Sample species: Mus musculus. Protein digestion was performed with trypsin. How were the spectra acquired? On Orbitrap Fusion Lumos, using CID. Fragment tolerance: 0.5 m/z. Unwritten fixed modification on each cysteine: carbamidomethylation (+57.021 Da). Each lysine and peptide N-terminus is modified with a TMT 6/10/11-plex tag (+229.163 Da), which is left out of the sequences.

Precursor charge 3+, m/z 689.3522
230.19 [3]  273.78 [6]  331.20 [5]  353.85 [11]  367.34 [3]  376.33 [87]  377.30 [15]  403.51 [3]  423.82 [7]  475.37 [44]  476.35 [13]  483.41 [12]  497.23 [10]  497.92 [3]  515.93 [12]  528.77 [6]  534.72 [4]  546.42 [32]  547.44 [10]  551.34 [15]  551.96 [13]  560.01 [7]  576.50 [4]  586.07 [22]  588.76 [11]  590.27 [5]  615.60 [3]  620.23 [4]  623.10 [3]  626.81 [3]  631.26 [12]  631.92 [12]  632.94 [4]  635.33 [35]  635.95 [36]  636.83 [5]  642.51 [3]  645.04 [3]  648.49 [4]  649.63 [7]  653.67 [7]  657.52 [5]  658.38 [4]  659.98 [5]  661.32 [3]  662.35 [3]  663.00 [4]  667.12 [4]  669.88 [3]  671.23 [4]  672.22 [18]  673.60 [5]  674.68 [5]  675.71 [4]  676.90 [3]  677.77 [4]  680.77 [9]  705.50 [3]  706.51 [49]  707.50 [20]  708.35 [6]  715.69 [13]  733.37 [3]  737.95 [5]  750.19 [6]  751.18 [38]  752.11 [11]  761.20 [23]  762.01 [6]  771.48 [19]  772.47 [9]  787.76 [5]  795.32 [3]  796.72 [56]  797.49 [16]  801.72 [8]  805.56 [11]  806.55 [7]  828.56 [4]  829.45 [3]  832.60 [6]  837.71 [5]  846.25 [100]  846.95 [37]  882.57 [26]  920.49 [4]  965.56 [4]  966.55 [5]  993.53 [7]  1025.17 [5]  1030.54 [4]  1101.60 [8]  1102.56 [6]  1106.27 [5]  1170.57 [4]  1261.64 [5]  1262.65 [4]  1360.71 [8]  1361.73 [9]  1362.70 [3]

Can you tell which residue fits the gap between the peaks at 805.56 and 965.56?
With a residue mass of 160.03, cysteine (C) with carbamidomethylation matches the gap of 160.00.

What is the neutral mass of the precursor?
Using (m/z − 1.00728) × 3, the mass is 2065.035 Da.

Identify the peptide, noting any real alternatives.
AQNEVGSDACVCAVK
Conf.: almost certain
Not ruled out: none close

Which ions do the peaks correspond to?
b14²⁺ (846.25), y1 (376.33), b13²⁺ (796.72), y4 (706.51), y2 (475.37), y3 (546.42), b12²⁺ (761.20), y4 isotope (707.50), b5 (771.48), y1 isotope (377.30), b9²⁺ (551.34), y2 isotope (476.35), b10²⁺ (631.26), b8²⁺ (515.93), y6²⁺ (483.41), y5 (805.56), y4²⁺ (353.85), y3 isotope (547.44), b11²⁺ (680.77), b5 isotope (772.47), b9 (1101.60), b11 (1360.71), y5 isotope (806.55), y3²⁺ (273.78), b9 isotope (1102.56), b10 (1261.64), y10²⁺ (648.49), b10 isotope (1262.65), y6 (965.56), b6 (828.56), y8²⁺ (576.50), b8 (1030.54), b6 isotope (829.45)

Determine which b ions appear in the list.
b5, b6, b8, b9, b10, b11, b12, b13 and b14.

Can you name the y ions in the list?
y1, y2, y3, y4, y5, y6, y8 and y10.

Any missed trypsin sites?
Zero missed sites.

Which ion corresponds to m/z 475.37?
The ion at m/z 475.37 is y2, corresponding to the last 2 residues (VK), charge 1+.